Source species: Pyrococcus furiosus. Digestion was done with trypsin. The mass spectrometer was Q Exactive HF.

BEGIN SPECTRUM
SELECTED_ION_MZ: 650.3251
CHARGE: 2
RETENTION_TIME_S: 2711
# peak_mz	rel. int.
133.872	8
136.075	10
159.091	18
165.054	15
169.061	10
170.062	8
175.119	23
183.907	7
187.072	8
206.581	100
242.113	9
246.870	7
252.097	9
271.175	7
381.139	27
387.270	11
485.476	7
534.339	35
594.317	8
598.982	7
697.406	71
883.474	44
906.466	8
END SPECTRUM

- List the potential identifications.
  EGTEWYFVIR - 99%

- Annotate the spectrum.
  175.119 [y1 +R]; 387.270 [y3 +VI]; 534.339 [y4 +F]; 697.406 [y5 +Y]; 883.474 [y6 +W]; 187.072 [b2 +EG]; 271.175 [y2-NH3]; 169.061 [b2-H2O]; 136.075 [imm. Y]; 159.091 [imm. W]